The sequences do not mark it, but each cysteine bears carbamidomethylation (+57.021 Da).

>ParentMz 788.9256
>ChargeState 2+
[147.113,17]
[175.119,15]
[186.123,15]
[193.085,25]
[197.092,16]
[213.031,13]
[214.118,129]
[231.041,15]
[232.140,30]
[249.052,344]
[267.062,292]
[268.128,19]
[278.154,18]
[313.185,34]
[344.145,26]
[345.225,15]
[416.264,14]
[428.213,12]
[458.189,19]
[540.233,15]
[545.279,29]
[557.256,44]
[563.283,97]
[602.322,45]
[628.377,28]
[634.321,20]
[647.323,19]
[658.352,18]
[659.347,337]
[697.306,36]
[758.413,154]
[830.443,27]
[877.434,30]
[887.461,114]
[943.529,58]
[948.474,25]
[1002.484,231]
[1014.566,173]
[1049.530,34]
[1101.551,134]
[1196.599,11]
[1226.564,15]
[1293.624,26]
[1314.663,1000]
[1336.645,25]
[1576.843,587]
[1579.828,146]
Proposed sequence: MQK[Methyl]E[Methyl]ITALAPSTMK
Probability: 0.35
Measured neutral mass: 1575.837 Da
Marked peaks: 147.113 y1, 278.154 y2, 545.279 b4, 563.283 y5, 634.321 y6, 658.352 b5, 830.443 b7, 943.529 b8, 1014.566 b9, 1576.843 precursor

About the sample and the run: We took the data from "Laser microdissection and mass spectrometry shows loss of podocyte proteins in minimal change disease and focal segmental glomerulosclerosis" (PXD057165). Sample organism: Homo sapiens. Experimental condition: material: kidney glomeruli (laser-microdissected, FFPE biopsy); clinical group: primary focal segmental glomerulosclerosis. Cleavage enzyme: trypsin. The spectra were recorded on Q Exactive.